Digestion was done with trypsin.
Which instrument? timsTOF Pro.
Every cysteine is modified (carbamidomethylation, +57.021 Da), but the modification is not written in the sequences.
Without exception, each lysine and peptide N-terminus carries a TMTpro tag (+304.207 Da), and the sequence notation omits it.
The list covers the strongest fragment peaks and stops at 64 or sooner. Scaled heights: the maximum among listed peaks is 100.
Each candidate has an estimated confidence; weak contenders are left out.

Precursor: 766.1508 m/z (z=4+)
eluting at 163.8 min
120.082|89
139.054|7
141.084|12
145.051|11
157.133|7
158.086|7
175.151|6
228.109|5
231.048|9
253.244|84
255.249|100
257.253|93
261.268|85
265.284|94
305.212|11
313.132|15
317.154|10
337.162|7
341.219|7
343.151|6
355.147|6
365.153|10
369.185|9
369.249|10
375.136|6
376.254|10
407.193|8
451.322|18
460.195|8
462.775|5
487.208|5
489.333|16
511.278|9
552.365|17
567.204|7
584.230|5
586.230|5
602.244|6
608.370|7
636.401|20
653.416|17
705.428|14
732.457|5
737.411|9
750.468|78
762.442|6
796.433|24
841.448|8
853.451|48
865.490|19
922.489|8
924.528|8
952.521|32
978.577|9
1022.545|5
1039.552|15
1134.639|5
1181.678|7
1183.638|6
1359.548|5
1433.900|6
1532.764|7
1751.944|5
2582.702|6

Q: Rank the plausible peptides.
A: ALFCGVSCALDSDGNLVLDPTTK - confident, 99%

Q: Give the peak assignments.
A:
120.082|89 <imm F>
139.054|7 <unknown>
141.084|12 <unknown>
145.051|11 <unknown>
157.133|7 <unknown>
158.086|7 <unknown>
175.151|6 <unknown>
228.109|5 <unknown>
231.048|9 <unknown>
253.244|84 <unknown>
255.249|100 <unknown>
257.253|93 <unknown>
261.268|85 <unknown>
265.284|94 <unknown>
305.212|11 <intact tag>
313.132|15 <unknown>
317.154|10 <unknown>
337.162|7 <unknown>
341.219|7 <unknown>
343.151|6 <unknown>
355.147|6 <unknown>
365.153|10 <unknown>
369.185|9 <unknown>
369.249|10 <unknown>
375.136|6 <unknown>
376.254|10 <b1>
407.193|8 <unknown>
451.322|18 <y1>
460.195|8 <unknown>
462.775|5 <unknown>
487.208|5 <unknown>
489.333|16 <b2>
511.278|9 <unknown>
552.365|17 <y2>
567.204|7 <unknown>
584.230|5 <unknown>
586.230|5 <unknown>
602.244|6 <unknown>
608.370|7 <unknown>
636.401|20 <b3>
653.416|17 <y3>
705.428|14 <unknown>
732.457|5 <y4-18>
737.411|9 <unknown>
750.468|78 <y4>
762.442|6 <unknown>
796.433|24 <b4>
841.448|8 <unknown>
853.451|48 <b5>
865.490|19 <y5>
922.489|8 <unknown>
924.528|8 <a6>
952.521|32 <b6>
978.577|9 <y6>
1022.545|5 <unknown>
1039.552|15 <b7>
1134.639|5 <unknown>
1181.678|7 <unknown>
1183.638|6 <unknown>
1359.548|5 <unknown>
1433.900|6 <unknown>
1532.764|7 <unknown>
1751.944|5 <unknown>
2582.702|6 <unknown>